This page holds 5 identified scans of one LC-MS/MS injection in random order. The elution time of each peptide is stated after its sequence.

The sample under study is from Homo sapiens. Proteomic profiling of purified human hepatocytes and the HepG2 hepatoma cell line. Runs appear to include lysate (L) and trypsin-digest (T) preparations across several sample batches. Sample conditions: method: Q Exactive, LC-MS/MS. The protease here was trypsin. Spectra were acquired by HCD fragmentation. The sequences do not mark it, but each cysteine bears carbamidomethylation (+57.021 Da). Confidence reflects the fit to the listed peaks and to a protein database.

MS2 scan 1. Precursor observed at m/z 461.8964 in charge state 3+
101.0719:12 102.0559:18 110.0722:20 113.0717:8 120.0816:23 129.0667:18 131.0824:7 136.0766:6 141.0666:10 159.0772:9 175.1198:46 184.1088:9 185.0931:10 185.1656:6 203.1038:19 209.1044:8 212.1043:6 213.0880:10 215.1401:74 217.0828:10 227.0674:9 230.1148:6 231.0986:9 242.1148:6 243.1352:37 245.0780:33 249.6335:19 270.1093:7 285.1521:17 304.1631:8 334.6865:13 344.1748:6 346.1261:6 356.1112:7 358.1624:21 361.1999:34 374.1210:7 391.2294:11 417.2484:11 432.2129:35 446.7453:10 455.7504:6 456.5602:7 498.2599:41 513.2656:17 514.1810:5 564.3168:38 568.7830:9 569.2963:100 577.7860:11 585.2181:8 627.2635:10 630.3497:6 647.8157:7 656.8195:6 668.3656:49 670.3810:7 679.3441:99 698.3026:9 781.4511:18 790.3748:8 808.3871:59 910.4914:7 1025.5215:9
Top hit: AGTEDELVAHWR [99%]
Peak labels:
y4 569.2963
internal-EL-CO 215.1401
y5 668.3656
y1 175.1198
y3 498.2599
internal-EL 243.1352
y2 361.1999
internal-ED 245.0780
internal-DEL 358.1624
imm(H) 110.0722
y3++ 249.6335
internal-TE-CO 203.1038
y6 781.4511
imm(E) 102.0559
b2 129.0667
y4++ 285.1521
y8++ 513.2656
y5++ 334.6865
a2 101.0719
y6++ 391.2294
y9++ 577.7860
internal-TE-H2O 213.0880
internal-ED-CO 217.0828
internal-GT-H2O 141.0666
y7-H2O++ 446.7453
internal-TE 231.0986
internal-ED-H2O 227.0674
b7-H2O 698.3026
internal-GT 159.0772
y8 1025.5215
y9-H2O++ 568.7830
internal-AH 209.1044
b6-H2O 585.2181
internal-EDE-H2O 356.1112
internal-EDE 374.1210
y7 910.4914
y11-H2O++ 647.8157
internal-GT-CO 131.0824
b3 230.1148
y7++ 455.7504
y11++ 656.8195
internal-TED 346.1261
y2-NH3 344.1748
b3-H2O 212.1043
RT: 87.2 min

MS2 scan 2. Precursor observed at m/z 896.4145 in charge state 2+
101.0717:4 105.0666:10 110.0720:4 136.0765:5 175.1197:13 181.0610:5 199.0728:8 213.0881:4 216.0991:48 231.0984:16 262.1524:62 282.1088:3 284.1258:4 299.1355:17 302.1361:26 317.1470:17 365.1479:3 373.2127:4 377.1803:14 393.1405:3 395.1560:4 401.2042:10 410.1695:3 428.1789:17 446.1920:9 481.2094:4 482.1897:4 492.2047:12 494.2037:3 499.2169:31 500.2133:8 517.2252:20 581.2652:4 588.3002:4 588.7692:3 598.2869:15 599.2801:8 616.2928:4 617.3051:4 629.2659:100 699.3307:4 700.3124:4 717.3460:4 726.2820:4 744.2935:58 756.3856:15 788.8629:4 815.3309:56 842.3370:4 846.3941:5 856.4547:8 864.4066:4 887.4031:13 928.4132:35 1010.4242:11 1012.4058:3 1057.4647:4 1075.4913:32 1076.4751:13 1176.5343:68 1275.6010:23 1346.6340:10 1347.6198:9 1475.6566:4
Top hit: SQTEAVTFLAN[Deamidated]HDDSR [99%]
Peak labels:
y5 629.2659
y10 1176.5343
y2 262.1524
y6 744.2935
y7 815.3309
b2 216.0991
y8 928.4132
y9 1075.4913
b5-H2O 499.2169
internal-TEA 302.1361
y11 1275.6010
b5 517.2252
b3 317.1470
b4-H2O 428.1789
b3-H2O 299.1355
internal-TE 231.0984
b6-H2O 598.2869
y3 377.1803
y1 175.1197
p-H2O++ 887.4031
y4 492.2047
internal-TEAV 401.2042
y12 1346.6340
b4 446.1920
b2-NH3 199.0728
b8-H2O 846.3941
b7 717.3460
y6-H2O 726.2820
a6 588.3002
internal-TEA-H2O 284.1258
y9-H2O 1057.4647
b7-H2O 699.3307
internal-TE-H2O 213.0881
b6 616.2928
b8 864.4066
y14++ 788.8629
b7-NH3 700.3124
imm(Q) 101.0717
imm(H) 110.0720
y10++ 588.7692
RT: 80.6 min

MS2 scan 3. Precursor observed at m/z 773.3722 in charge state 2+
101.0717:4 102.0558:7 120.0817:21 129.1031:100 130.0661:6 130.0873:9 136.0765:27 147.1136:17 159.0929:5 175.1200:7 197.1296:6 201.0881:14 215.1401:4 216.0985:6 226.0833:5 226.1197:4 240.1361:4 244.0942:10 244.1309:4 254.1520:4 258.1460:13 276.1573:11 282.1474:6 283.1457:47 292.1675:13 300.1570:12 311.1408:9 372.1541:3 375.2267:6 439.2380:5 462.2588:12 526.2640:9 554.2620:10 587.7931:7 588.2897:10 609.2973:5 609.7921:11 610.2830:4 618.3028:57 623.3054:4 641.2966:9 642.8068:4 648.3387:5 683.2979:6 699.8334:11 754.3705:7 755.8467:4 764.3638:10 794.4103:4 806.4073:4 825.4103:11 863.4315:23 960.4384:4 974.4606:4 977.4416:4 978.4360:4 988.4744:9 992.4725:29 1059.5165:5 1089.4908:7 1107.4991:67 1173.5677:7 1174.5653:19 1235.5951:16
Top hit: FYKN[Deamidated]EGGTWSVEK [99%]
Peak labels:
y1-H2O 129.1031
y10 1107.4991
y11++ 618.3028
a2 283.1457
y9 992.4725
imm(Y) 136.0765
y8 863.4315
imm(F) 120.0817
y1 147.1136
y11 1235.5951
y2-H2O 258.1460
internal-YK 292.1675
y4 462.2588
y12++ 699.8334
y11-NH3++ 609.7921
y2 276.1573
p-H2O++ 764.3638
internal-EGG 244.0942
b4 554.2620
b2 311.1408
y1-NH3 130.0873
y10-H2O 1089.4908
imm(E) 102.0558
internal-GGT 216.0985
y3 375.2267
y11-H2O++ 609.2973
imm(W) 159.0929
y5 648.3387
internal-EGG-H2O 226.0833
b3 439.2380
y9-H2O 974.4606
internal-KN[Deamidated] 244.1309
y7 806.4073
RT: 73.4 min

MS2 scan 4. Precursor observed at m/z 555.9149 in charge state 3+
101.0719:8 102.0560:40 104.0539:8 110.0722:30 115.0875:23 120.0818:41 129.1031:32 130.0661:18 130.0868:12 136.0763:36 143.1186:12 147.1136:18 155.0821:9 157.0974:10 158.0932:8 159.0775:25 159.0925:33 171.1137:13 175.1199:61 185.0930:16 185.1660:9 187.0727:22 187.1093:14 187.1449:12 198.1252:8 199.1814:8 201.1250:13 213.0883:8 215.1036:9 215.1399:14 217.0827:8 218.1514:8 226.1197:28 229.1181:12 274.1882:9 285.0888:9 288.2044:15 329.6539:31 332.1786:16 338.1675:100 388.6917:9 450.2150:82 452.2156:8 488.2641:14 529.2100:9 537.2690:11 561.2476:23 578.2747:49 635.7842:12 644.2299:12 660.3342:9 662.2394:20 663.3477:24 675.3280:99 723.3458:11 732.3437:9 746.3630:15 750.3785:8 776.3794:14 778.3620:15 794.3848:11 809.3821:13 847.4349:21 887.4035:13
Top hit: SDGTWDVETPQGSMR [99%]
Peak labels:
y6++ 338.1675
y6 675.3280
y4 450.2150
y1 175.1199
y5 578.2747
imm(E) 102.0560
imm(W) 159.0925
y6-NH3++ 329.6539
internal-PQ 226.1197
internal-GT 159.0775
y5-NH3 561.2476
b6 662.2394
y7 776.3794
internal-DV-CO 187.1093
internal-VE-CO 201.1250
y8-H2O 887.4035
b6-H2O 644.2299
internal-VE 229.1181
y13++ 732.3437
b5-H2O 529.2100
internal-DV 215.1036
y7++ 388.6917
y1-NH3 158.0932
internal-PQ-CO 198.1252
imm(Q) 101.0719
imm(M) 104.0539
RT: 94.1 min

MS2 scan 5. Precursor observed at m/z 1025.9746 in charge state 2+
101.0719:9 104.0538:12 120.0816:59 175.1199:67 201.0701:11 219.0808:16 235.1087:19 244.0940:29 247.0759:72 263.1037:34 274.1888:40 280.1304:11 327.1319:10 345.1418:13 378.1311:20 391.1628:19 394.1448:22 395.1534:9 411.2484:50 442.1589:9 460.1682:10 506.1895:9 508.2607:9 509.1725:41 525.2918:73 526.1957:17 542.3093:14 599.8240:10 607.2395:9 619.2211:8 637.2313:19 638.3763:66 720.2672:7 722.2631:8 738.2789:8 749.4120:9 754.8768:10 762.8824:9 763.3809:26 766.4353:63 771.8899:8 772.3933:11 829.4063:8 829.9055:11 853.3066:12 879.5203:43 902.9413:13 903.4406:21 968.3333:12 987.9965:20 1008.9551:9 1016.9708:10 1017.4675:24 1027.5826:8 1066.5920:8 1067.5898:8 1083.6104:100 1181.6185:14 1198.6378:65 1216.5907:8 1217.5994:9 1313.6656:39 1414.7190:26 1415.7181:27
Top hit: MDFDQTDN[Deamidated]GFLQLNHVR [99%]
Peak labels:
y9 1083.6104
y4 525.2918
b2 247.0759
y1 175.1199
y5 638.3763
y10 1198.6378
y6 766.4353
imm(F) 120.0816
y3 411.2484
y7 879.5203
b4 509.1725
y2 274.1888
y11 1313.6656
internal-DF 263.1037
internal-DQ 244.0940
y12 iso1 1415.7181
y12 1414.7190
y13-NH3++ 763.3809
p-NH3++ 1017.4675
b3 394.1448
y15++ iso1 903.4406
internal-DFD 378.1311
internal-DF-CO 235.1087
b5 637.2313
internal-FDQ 391.1628
a2 219.0808
y9++ 542.3093
y10-NH3 1181.6185
y15++ 902.9413
internal-DQT 345.1418
b7 853.3066
b8 968.3333
imm(M) 104.0538
y14++ iso1 829.9055
y13++ iso1 772.3933
internal-DQT-H2O 327.1319
p-H2O++ 1016.9708
internal-DQTD 460.1682
y10++ 599.8240
imm(Q) 101.0719
y13-H2O++ 762.8824
y4-NH3 508.2607
y6-NH3 749.4120
internal-DFDQ 506.1895
b6 738.2789
y9-NH3 iso1 1067.5898
y13++ 771.8899
y9-NH3 1066.5920
y14++ 829.4063
b5-H2O 619.2211
b6-H2O 720.2672
RT: 139.8 min